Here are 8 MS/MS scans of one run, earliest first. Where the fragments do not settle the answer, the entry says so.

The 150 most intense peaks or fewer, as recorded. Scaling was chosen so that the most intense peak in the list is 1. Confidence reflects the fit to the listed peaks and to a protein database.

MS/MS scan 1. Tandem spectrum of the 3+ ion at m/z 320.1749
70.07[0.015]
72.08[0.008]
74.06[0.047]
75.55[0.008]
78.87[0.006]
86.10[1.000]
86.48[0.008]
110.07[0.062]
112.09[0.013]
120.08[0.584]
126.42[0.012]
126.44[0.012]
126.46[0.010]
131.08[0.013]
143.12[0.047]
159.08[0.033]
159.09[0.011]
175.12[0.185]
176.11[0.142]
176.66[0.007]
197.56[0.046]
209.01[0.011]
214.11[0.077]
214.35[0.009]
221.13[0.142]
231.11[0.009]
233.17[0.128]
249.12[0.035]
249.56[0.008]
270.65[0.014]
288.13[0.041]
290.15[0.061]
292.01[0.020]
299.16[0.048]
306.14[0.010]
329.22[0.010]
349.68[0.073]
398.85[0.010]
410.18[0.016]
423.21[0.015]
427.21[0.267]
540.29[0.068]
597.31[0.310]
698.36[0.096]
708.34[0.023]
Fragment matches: 175.12 = y(1) +R, 290.15 = y(2) +D, 427.21 = y(3) +H, 214.11 = y(3)++, 540.29 = y(4) +I, 270.65 = y(4)++, 597.31 = y(5) +G, 299.16 = y(5)++, 698.36 = y(6) +T, 349.68 = y(6)++, 423.21 = y(7)++ +F, 410.18 = y(3)-NH3, 233.17 = a(2), 131.08 = TG-CO internal, 159.08 = TG internal, 221.13 = FT-CO internal, 231.11 = FT-H2O internal, 249.12 = FT internal, 288.13 = FTG-H2O internal, 306.14 = FTG internal, 74.06 = imm. T, 86.10 = imm. L/I, 110.07 = imm. H, 112.09 = imm. R-NH3, 120.08 = imm. F
Possible sequences:
- LFTGIHDR | very high

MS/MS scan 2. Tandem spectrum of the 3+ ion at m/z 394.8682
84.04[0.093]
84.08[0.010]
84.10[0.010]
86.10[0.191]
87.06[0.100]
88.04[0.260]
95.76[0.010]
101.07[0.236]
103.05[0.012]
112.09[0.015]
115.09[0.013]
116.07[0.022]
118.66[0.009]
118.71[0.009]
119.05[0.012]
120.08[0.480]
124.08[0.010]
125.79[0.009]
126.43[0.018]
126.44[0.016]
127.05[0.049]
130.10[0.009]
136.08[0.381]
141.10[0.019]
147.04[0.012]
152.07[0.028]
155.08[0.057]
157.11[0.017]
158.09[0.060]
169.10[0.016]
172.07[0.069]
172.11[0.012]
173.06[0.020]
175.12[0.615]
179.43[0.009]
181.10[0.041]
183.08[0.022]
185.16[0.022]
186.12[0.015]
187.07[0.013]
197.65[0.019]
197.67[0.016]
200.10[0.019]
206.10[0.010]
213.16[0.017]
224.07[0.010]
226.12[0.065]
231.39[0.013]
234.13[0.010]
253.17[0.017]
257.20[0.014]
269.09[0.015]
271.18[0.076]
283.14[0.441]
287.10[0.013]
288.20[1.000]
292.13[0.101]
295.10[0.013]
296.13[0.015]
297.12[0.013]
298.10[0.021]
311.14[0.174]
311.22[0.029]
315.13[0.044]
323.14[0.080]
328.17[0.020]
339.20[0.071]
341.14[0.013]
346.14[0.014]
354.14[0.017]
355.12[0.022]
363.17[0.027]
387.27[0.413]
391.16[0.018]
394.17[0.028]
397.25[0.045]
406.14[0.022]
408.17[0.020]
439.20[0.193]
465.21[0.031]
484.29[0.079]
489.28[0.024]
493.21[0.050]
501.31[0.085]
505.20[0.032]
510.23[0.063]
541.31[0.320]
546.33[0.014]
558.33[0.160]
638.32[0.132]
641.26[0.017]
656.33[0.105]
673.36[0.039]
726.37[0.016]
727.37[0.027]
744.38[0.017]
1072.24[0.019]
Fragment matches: 175.12 = y(1) +R, 288.20 = y(2) +L, 387.27 = y(3) +V, 501.31 = y(4) +N, 558.33 = y(5) +G, 673.36 = y(6) +D, 311.14 = b(2) +FY, 439.20 = b(3) +Q, 510.23 = b(4) +A, 157.11 = y(1)-H2O, 158.09 = y(1)-NH3, 271.18 = y(2)-NH3, 484.29 = y(4)-NH3, 541.31 = y(5)-NH3, 656.33 = y(6)-NH3, 727.37 = y(7)-NH3, 493.21 = b(4)-NH3, 283.14 = a(2), 172.07 = GN internal, 172.11 = QA-CO internal, 173.06 = DG internal, 185.16 = VL-CO internal, 187.07 = AD internal, 200.10 = QA internal, 213.16 = VL internal, 287.10 = DGN internal, 292.13 = YQ internal, 315.13 = QAD internal, 363.17 = YQA internal, 84.04 = imm. Q-NH3, 86.10 = imm. L/I, 87.06 = imm. N, 88.04 = imm. D, 101.07 = imm. Q, 112.09 = imm. R-NH3, 120.08 = imm. F, 136.08 = imm. Y
Possible sequences:
- FYQADGNVLR | very high

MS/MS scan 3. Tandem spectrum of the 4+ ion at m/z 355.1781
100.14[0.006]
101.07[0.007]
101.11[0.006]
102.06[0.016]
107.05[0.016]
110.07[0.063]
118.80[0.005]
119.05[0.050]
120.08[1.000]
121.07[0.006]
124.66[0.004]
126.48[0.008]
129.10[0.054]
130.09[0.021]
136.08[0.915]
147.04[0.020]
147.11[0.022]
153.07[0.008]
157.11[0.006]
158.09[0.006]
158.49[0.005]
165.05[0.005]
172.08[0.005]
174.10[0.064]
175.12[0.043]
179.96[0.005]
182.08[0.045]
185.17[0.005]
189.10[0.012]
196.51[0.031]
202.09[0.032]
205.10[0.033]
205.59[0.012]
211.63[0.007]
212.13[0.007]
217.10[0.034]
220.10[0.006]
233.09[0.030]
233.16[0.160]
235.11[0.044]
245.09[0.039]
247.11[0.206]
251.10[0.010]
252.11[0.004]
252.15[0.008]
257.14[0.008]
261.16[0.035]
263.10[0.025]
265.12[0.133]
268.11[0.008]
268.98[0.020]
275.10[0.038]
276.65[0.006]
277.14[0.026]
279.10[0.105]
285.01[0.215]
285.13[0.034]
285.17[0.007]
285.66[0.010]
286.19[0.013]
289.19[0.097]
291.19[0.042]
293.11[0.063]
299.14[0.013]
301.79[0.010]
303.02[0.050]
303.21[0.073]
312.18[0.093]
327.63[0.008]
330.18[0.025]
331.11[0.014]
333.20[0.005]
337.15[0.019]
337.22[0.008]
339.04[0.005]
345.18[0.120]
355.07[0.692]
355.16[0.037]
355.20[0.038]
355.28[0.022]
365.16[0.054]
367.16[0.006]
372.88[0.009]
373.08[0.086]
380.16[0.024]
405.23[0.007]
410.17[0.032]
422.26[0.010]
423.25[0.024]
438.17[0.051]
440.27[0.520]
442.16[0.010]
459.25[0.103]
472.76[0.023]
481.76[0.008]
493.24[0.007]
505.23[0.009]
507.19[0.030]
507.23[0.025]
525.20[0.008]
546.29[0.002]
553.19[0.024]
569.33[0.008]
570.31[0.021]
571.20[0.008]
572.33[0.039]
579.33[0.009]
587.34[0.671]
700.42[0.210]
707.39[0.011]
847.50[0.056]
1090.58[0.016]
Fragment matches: 147.11 = y(1) +K, 303.21 = y(2) +R, 440.27 = y(3) +H, 587.34 = y(4) +F, 700.42 = y(5) +L, 847.50 = y(6) +F, 481.76 = y(7)++ +D, 293.11 = b(2) +EY, 571.20 = b(4) +YD, 129.10 = y(1)-H2O, 130.09 = y(1)-NH3, 286.19 = y(2)-NH3, 422.26 = y(3)-H2O, 423.25 = y(3)-NH3, 212.13 = y(3)-NH3++, 569.33 = y(4)-H2O, 570.31 = y(4)-NH3, 285.66 = y(4)-NH3++, 472.76 = y(7)-H2O++, 275.10 = b(2)-H2O, 438.17 = b(3)-H2O, 553.19 = b(4)-H2O, 102.06 = a(1), 265.12 = a(2), 233.16 = FL-CO internal, 235.11 = DF-CO internal, 251.10 = YD-CO internal, 257.14 = FH-CO internal, 261.16 = FL internal, 263.10 = DF internal, 279.10 = YD internal, 285.13 = FH internal, 442.16 = YYD internal, 101.11 = imm. K, 110.07 = imm. H, 120.08 = imm. F, 136.08 = imm. Y, 252.11 = YD-CO internal iso1
Possible sequences:
- EYYDFLFHRK | very high

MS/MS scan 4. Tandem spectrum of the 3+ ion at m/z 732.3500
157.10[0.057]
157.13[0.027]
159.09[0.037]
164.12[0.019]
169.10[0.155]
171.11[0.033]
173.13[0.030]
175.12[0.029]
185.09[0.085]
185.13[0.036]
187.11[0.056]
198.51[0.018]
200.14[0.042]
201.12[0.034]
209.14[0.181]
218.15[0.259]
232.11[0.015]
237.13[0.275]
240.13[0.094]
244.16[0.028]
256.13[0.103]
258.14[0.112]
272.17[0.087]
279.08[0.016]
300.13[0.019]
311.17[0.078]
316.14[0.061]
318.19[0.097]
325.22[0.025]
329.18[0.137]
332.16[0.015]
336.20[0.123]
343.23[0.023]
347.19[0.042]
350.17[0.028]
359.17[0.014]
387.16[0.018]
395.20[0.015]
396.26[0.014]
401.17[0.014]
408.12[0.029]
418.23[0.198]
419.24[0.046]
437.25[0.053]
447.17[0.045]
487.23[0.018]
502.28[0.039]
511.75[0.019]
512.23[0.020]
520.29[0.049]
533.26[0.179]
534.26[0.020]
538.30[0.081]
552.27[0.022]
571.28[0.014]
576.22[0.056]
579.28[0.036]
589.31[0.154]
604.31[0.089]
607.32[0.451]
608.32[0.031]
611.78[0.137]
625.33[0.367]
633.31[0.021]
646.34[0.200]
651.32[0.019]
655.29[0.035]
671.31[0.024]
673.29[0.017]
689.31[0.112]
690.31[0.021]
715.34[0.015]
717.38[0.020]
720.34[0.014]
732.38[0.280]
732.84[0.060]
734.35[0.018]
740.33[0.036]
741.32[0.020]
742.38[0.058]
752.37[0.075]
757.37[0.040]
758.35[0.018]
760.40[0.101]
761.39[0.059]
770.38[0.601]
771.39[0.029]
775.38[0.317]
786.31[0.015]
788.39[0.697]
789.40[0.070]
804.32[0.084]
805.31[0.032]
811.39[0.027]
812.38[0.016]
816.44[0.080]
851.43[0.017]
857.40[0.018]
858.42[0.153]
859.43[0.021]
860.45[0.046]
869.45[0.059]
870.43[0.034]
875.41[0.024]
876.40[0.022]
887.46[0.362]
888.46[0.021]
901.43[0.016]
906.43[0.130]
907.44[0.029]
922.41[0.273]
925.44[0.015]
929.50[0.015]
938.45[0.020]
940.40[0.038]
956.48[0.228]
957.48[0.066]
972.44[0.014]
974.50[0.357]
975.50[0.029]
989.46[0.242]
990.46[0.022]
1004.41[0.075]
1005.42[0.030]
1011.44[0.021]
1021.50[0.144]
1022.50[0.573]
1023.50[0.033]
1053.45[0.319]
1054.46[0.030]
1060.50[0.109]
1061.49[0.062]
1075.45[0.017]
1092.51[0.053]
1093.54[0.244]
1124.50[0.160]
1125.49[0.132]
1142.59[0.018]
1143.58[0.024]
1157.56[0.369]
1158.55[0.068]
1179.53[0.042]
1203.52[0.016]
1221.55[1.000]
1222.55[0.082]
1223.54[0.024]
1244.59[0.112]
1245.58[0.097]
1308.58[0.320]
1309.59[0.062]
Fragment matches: 218.15 = y(2) +AK, 347.19 = y(3) +E, 418.23 = y(4) +A, 533.26 = y(5) +D, 646.34 = y(6) +L, 775.38 = y(7) +E, 922.41 = y(8) +M(+15.99), 1053.45 = y(9) +M, 1124.50 = y(10) +A, 1221.55 = y(11) +P, 1308.58 = y(12) +S, 237.13 = b(2) +HV, 336.20 = b(3) +V, 437.25 = b(4) +T, 538.30 = b(5) +T, 625.33 = b(6) +S, 788.39 = b(7) +Y, 887.46 = b(8) +V, 974.50 = b(9) +S, 1142.59 = b(11) +PA, 200.14 = y(2)-H2O, 201.12 = y(2)-NH3, 329.18 = y(3)-H2O, 757.37 = y(7)-H2O, 758.35 = y(7)-NH3, 858.42 = y(8)-CH4SO, 989.46 = y(9)-CH4SO, 1060.50 = y(10)-CH4SO, 1157.56 = y(11)-CH4SO, 1203.52 = y(11)-H2O, 1244.59 = y(12)-CH4SO, 318.19 = b(3)-H2O, 520.29 = b(5)-H2O, 607.32 = b(6)-H2O, 770.38 = b(7)-H2O, 869.45 = b(8)-H2O, 956.48 = b(9)-H2O, 209.14 = a(2), 760.40 = a(7), 157.10 = SP-CO internal, 169.10 = PA internal, 185.09 = SP internal, 187.11 = VS internal, 256.13 = SPA internal, 279.08 = MM(+15.99) internal, 332.16 = SYV-H2O internal, 350.17 = SYV internal, 408.12 = MM(+15.99)E internal, 447.17 = PAMM(+15.99) internal, 576.22 = PAMM(+15.99)E internal, 419.24 = y(4) iso1, 534.26 = y(5) iso1, 608.32 = b(6)-H2O iso1, 771.39 = b(7)-H2O iso1, 789.40 = b(7) iso1, 859.43 = y(8)-CH4SO iso1, 888.46 = b(8) iso1, 957.48 = b(9)-H2O iso1, 975.50 = b(9) iso1, 990.46 = y(9)-CH4SO iso1, 1054.46 = y(9) iso1, 1125.49 = y(10) iso1, 1158.55 = y(11)-CH4SO iso1, 1222.55 = y(11) iso1, 1245.58 = y(12)-CH4SO iso1, 1309.59 = y(12) iso1
Possible sequences:
- HVVTTSYVSPAMM(+15.99)ELDAEAK | low
- HVVTTSYVSPAM(+15.99)MELDAEAK | low

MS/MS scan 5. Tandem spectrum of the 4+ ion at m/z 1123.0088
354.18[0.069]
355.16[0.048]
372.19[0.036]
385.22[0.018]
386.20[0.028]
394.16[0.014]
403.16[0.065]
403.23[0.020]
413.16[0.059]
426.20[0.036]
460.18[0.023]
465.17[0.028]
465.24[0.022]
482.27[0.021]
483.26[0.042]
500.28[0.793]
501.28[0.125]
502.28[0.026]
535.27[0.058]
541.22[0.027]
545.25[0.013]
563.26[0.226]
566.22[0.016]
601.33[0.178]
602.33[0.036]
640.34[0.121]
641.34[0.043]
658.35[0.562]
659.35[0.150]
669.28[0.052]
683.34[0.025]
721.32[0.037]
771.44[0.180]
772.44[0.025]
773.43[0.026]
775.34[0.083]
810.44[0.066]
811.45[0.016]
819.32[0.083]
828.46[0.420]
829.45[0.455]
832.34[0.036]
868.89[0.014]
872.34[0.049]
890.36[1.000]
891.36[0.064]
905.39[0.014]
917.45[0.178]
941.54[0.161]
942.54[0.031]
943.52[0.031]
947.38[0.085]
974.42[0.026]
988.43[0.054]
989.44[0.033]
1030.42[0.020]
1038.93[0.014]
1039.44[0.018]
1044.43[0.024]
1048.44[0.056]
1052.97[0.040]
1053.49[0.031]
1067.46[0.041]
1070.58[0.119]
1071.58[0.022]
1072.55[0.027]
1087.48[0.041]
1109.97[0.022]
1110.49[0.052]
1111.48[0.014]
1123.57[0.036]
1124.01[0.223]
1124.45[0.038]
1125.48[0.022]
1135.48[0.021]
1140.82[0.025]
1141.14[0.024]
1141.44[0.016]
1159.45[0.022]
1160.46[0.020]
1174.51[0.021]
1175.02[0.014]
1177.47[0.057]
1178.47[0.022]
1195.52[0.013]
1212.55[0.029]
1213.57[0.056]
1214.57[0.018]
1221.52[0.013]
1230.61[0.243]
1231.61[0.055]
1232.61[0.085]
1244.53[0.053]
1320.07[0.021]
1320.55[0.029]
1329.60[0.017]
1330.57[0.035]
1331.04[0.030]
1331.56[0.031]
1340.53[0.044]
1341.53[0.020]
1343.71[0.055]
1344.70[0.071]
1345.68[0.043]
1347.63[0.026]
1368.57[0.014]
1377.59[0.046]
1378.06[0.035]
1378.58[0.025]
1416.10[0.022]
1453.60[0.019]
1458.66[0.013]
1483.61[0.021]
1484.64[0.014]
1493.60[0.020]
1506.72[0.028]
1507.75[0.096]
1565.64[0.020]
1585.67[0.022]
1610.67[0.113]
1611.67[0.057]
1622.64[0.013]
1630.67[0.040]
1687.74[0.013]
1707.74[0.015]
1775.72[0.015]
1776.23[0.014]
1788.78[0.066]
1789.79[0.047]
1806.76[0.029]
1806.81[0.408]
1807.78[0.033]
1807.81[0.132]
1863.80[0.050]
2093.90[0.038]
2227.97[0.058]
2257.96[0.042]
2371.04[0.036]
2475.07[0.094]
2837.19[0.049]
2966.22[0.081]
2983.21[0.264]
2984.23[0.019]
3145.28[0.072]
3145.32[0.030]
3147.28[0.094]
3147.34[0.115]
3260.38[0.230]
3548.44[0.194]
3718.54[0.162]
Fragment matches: 403.23 = y(3) +QQK, 500.28 = y(4) +P, 601.33 = y(5) +T, 658.35 = y(6) +G, 771.44 = y(7) +I, 828.46 = y(8) +G, 941.54 = y(9) +I, 1070.58 = y(10) +E, 1230.61 = y(11) +C(+57.02), 1343.71 = y(12) +L, 426.20 = b(4), 563.26 = b(5) +H, 775.34 = b(7) +PD, 890.36 = b(8) +D, 1610.67 = b(14), 1707.74 = b(15) +P, 1806.81 = b(16) +V, 1109.97 = b(20)++, 2475.07 = b(22) +QQ, 2983.21 = b(26), 3548.44 = b(30), 3718.54 = b(32) +IG, 1330.57 = b(35)+++ +IGT, 385.22 = y(3)-H2O, 386.20 = y(3)-NH3, 482.27 = y(4)-H2O, 483.26 = y(4)-NH3, 640.34 = y(6)-H2O, 810.44 = y(8)-H2O, 1213.57 = y(11)-NH3, 917.45 = y(16)-H2O++, 545.25 = b(5)-H2O, 872.34 = b(8)-H2O, 1788.78 = b(16)-H2O, 1368.57 = b(24)-NH3++, 2837.19 = b(25)-NH3, 2966.22 = b(26)-NH3, 1483.61 = b(26)-NH3++, 354.18 = PQQ internal, 355.16 = PQE internal, 394.16 = TEY internal, 403.16 = LC(+57.02)E internal, 413.16 = PAED internal, 460.18 = C(+57.02)EIG internal, 465.17 = HPDD internal, 541.22 = PAEDQ internal, 669.28 = PAEDQQ internal, 721.32 = PHKDNE internal, 602.33 = y(5) iso1, 641.34 = y(6)-H2O iso1, 659.35 = y(6) iso1, 772.44 = y(7) iso1, 811.45 = y(8)-H2O iso1, 891.36 = b(8) iso1, 1071.58 = y(10) iso1, 1214.57 = y(11)-NH3 iso1, 1231.61 = y(11) iso1, 1344.70 = y(12) iso1, 1611.67 = b(14) iso1, 1789.79 = b(16)-H2O iso1, 1807.81 = b(16) iso1, 2984.23 = b(26) iso1
Possible sequences:
- APQEHPDDPHKDNEPVPAEDQQYDTEYLC(+57.02)EIGIGTPQQK | very high

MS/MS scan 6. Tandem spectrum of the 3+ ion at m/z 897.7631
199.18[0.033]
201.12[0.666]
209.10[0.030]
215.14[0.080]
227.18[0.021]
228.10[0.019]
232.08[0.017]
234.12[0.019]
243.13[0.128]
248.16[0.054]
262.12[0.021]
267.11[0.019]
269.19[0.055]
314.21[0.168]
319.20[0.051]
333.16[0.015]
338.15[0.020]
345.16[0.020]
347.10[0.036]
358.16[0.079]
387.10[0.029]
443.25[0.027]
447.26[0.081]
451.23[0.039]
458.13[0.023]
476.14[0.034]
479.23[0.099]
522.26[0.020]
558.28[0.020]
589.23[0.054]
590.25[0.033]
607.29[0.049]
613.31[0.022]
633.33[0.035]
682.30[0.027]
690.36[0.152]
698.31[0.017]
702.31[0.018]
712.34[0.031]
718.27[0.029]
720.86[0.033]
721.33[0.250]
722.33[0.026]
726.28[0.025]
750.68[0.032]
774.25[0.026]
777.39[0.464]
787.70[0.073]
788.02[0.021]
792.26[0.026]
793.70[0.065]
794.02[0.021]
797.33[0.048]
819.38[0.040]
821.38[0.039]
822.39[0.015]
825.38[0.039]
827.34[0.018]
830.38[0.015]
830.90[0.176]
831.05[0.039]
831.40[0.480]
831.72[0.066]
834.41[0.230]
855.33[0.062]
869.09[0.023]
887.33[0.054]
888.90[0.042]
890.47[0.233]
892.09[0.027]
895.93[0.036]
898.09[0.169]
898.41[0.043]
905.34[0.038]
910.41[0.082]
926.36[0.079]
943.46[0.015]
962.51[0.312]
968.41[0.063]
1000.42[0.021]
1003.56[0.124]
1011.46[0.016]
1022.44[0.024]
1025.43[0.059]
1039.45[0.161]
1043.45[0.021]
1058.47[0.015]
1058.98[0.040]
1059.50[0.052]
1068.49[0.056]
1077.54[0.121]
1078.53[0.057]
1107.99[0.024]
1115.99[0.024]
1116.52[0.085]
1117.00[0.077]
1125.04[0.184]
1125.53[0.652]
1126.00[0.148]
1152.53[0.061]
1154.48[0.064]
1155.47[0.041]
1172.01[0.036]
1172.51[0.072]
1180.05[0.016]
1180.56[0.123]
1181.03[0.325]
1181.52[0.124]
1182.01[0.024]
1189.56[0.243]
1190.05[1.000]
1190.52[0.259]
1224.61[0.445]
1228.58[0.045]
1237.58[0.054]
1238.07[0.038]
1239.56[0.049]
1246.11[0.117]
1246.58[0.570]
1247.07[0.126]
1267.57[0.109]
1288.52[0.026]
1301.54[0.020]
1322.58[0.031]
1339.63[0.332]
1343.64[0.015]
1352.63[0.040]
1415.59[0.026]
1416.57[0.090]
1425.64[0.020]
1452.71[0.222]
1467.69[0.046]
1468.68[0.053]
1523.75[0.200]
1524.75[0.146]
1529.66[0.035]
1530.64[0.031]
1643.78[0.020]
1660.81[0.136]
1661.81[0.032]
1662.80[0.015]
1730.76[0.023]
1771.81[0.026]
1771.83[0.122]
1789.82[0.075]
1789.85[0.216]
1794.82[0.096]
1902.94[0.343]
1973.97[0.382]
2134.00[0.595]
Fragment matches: 248.16 = y(2) +TK, 319.20 = y(3) +A, 479.23 = y(4) +C(+57.02), 607.29 = y(5) +Q, 721.33 = y(6) +N, 834.41 = y(7) +L, 962.51 = y(8) +K, 1077.54 = y(9) +D, 1224.61 = y(10) +F, 1339.63 = y(11) +D, 1452.71 = y(12) +I, 1523.75 = y(13) +A, 1660.81 = y(14) +H, 830.90 = y(14)++, 1789.85 = y(15) +E, 1902.94 = y(16) +L, 1973.97 = y(17) +A, 2134.00 = y(18) +C(+57.02), 831.05 = y(21)+++ +IED, 201.12 = b(2) +SL, 314.21 = b(3) +I, 443.25 = b(4) +E, 558.28 = b(5) +D, 1239.56 = b(11), 1352.63 = b(12) +I, 1467.69 = b(13) +D, 590.25 = y(5)-NH3, 1643.78 = y(14)-NH3, 1771.83 = y(15)-H2O, 943.46 = y(16)-NH3++, 1058.98 = y(18)-NH3++, 1116.52 = y(19)-NH3++, 1181.03 = y(20)-NH3++, 1237.58 = y(21)-NH3++, 892.09 = parent-NH3+++, 199.18 = LI-CO internal, 209.10 = HA internal, 215.14 = IE-CO internal, 227.18 = LI internal, 232.08 = C(+57.02)A internal, 243.13 = IE internal, 267.11 = EH internal, 338.15 = EHA internal, 345.16 = C(+57.02)AL internal, 347.10 = DC(+57.02)A internal, 358.16 = IED internal, 451.23 = ALEH internal, 476.14 = EDC(+57.02)A internal, 1468.68 = b(13) iso1, 1524.75 = y(13) iso1, 1661.81 = y(14) iso1
Possible sequences:
- SLIEDC(+57.02)ALEHAIDFDKLNQC(+57.02)ATK | very high

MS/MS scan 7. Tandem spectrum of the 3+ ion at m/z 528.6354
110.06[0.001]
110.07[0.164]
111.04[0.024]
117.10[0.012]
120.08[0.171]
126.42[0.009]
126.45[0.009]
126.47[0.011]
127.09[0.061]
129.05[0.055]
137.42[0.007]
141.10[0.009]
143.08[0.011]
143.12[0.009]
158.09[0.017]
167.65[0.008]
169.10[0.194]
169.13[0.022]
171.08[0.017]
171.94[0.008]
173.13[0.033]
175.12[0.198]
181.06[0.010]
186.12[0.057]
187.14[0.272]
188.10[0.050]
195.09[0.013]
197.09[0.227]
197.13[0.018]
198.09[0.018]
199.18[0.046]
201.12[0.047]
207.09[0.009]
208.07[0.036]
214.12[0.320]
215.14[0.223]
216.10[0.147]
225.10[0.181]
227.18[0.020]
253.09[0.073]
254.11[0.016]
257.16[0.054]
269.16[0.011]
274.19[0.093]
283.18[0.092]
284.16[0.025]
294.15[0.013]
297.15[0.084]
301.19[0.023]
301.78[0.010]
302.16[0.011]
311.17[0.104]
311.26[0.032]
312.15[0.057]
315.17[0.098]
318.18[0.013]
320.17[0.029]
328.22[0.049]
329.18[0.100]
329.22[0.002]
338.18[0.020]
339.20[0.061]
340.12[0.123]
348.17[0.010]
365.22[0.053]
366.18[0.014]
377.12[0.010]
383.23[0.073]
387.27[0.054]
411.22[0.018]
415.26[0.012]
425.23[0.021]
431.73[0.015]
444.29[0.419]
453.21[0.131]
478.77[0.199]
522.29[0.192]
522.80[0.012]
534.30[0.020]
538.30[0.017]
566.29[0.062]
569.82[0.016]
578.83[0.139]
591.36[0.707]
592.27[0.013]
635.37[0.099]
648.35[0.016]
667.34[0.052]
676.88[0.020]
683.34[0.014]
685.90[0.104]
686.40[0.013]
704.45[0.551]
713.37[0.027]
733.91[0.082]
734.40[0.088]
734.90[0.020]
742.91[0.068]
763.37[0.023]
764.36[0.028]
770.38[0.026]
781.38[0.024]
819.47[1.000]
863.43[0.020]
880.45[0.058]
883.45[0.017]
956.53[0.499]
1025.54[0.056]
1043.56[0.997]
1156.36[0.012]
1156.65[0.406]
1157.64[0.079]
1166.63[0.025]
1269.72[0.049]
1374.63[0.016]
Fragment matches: 175.12 = y(1) +R, 274.19 = y(2) +V, 387.27 = y(3) +I, 444.29 = y(4) +G, 591.36 = y(5) +F, 704.45 = y(6) +I, 819.47 = y(7) +D, 956.53 = y(8) +H, 478.77 = y(8)++, 1043.56 = y(9) +S, 522.29 = y(9)++, 1156.65 = y(10) +L, 578.83 = y(10)++, 1269.72 = y(11) +L, 635.37 = y(11)++, 685.90 = y(12)++ +T, 742.91 = y(13)++ +N, 214.12 = b(2) +VN, 315.17 = b(3) +T, 880.45 = b(8), 158.09 = y(1)-NH3, 257.16 = y(2)-NH3, 1025.54 = y(9)-H2O, 569.82 = y(10)-H2O++, 676.88 = y(12)-H2O++, 733.91 = y(13)-H2O++, 734.40 = y(13)-NH3++, 197.09 = b(2)-NH3, 297.15 = b(3)-H2O, 411.22 = b(4)-NH3, 863.43 = b(8)-NH3, 186.12 = a(2), 173.13 = LS-CO internal, 187.14 = TL-CO internal, 188.10 = NT-CO internal, 197.13 = TL-H2O internal, 198.09 = NT-H2O internal, 199.18 = LL-CO internal, 201.12 = LS internal, 207.09 = SH-H2O internal, 215.14 = TL internal, 216.10 = NT internal, 225.10 = SH internal, 227.18 = LL internal, 253.09 = HD internal, 311.17 = NTL-H2O internal, 318.18 = IFG internal, 320.17 = LSH-H2O internal, 328.22 = TLL internal, 329.18 = NTL internal, 338.18 = LSH internal, 340.12 = SHD internal, 366.18 = HDI internal, 453.21 = LSHD internal, 110.07 = imm. H, 120.08 = imm. F, 686.40 = y(12)++ iso1, 734.90 = y(13)-NH3++ iso1
Possible sequences:
- VNTLLSHDIFGIVR | very high

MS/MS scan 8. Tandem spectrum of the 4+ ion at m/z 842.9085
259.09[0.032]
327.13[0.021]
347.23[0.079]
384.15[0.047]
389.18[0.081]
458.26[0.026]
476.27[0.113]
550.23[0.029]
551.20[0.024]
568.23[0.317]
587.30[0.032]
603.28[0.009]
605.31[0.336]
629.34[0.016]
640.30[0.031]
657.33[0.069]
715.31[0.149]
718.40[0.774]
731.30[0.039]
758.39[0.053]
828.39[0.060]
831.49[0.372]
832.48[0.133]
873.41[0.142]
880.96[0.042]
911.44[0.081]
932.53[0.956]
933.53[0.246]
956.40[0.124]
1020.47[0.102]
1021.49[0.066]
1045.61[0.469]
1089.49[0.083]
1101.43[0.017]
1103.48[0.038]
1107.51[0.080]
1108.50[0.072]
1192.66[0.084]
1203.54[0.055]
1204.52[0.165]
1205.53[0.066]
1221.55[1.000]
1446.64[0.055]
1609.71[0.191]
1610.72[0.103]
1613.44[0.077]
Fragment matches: 347.23 = y(3) +SLK, 476.27 = y(4) +E, 605.31 = y(5) +E, 718.40 = y(6) +L, 831.49 = y(7) +L, 932.53 = y(8) +T, 1045.61 = y(9) +L, 1192.66 = y(10) +F, 657.33 = b(5), 758.39 = b(6) +T, 873.41 = b(7) +D, 1020.47 = b(8) +F, 1107.51 = b(9) +S, 1221.55 = b(10) +N, 1446.64 = b(12) +PQ, 1609.71 = b(13) +Y, 458.26 = y(4)-H2O, 587.30 = y(5)-H2O, 640.30 = b(5)-NH3, 1089.49 = b(9)-H2O, 1203.54 = b(10)-H2O, 1204.52 = b(10)-NH3, 715.31 = b(12)-NH3++, 629.34 = a(5), 327.13 = PND internal, 384.15 = GPND internal, 389.18 = PQY internal, 568.23 = PSGPND internal, 832.48 = y(7) iso1, 933.53 = y(8) iso1, 1205.53 = b(10)-NH3 iso1, 1610.72 = b(13) iso1
Possible sequences:
- KWDQVTDFSNPQYPSGPNDFLTLLEESLK | high

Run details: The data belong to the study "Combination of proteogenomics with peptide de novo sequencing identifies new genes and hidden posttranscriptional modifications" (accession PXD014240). Sample source (organism): Sordaria macrospora. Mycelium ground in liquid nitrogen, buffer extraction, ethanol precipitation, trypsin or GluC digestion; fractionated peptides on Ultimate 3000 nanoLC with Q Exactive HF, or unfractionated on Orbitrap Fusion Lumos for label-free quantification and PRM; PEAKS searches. Experimental condition: strain: R19027 (wild type); genotype: wild type; genome: PRJNA391581; material: mycelium; time: 7 days; medium: BMM liquid medium; method: trypsin digestion, pH 8. Digestion was done with trypsin.